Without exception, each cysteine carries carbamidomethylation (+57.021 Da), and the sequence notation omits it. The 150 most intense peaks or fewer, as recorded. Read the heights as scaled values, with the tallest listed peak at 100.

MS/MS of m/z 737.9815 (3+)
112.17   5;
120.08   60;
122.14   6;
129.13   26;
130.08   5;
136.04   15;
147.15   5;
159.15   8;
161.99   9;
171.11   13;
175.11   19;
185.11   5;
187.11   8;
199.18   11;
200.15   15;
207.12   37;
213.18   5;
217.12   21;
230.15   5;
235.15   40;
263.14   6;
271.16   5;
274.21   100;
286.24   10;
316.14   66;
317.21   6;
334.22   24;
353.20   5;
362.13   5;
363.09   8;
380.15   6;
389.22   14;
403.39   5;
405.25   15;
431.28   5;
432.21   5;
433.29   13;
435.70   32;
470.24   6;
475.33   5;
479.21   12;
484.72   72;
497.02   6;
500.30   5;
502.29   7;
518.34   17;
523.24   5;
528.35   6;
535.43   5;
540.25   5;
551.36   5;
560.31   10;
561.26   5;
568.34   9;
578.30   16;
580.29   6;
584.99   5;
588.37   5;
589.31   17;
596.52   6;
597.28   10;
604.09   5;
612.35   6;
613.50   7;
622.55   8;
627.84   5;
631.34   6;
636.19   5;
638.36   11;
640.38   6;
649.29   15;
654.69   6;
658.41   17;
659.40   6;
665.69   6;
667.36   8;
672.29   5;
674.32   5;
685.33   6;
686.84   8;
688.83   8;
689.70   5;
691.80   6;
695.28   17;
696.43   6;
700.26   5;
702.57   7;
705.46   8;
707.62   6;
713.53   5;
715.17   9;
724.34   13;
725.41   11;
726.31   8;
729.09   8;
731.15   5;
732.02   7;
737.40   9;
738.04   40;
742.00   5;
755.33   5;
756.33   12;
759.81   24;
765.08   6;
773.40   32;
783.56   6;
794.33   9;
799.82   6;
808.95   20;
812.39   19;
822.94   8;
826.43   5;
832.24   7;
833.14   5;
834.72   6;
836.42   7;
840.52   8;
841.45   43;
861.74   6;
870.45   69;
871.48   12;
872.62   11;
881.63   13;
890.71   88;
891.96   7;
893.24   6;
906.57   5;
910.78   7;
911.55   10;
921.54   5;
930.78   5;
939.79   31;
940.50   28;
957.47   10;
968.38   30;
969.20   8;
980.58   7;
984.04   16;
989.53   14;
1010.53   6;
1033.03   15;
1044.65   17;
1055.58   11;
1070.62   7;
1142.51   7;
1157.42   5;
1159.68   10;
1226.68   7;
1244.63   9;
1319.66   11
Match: FSVVYAKCDSSPDS(+79.97)AEDVR, confident, 99%
Chemical formula: C90H139N24O37PS; Precursor error: +1.6 ppm; Backbone bonds with an ion: 15 of 18; Protein's organism: Homo sapiens; Measured neutral mass: 2210.923 Da; Order not shown by the fragments: K7-D9, P12-D13
Peak identities: 274.21 = y2, 890.71 = y15^2+, 484.72 = y8^2+, 870.45 = y8-98, 316.14 = b3-18, 120.08 = Imm-F, 841.45 = y15-98^2+, 235.15 = b2, 207.12 = a2, 773.40 = y13^2+ or y7-98, 435.70 = y8-98^2+, 939.79 = y16^2+, 968.38 = y8, 334.22 = b3, 759.81 = y14-98^2+, 217.12 = b2-18 or b4^2+, 808.95 = y14^2+, 812.39 = b14^2+, 175.11 = y1, 658.41 = y6-98, 518.34 = y4, 589.31 = y5, 984.04 = y18-98^2+, 578.30 = b5-18, 1033.03 = y18^2+, 136.04 = Imm-Y, 405.25 = a4, 649.29 = b6-18, 989.53 = y17^2+, 389.22 = y3, 724.34 = y13-98^2+, 433.29 = b4, 479.21 = y9-98^2+, 756.33 = y6, 1055.58 = y9, 957.47 = y9-98, 1244.63 = b11, 568.34 = a5, 729.09 = b13^2+, 667.36 = b6, 969.20 = y8 isotope, 1070.62 = b9, 1142.51 = y10, 528.35 = y9^2+, 659.40 = y6-98 isotope, 580.29 = y11-98^2+, 500.30 = y4-18

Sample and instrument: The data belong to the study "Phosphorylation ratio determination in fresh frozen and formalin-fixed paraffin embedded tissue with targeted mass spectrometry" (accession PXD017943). Species: Homo sapiens. Recorded for this sample: material: formalin-fixed paraffin-embedded brain tissue; clinical group: glioblastoma multiforme. MS/MS acquired on Orbitrap Fusion Lumos. Expect fragment mass errors of up to 0.5 m/z.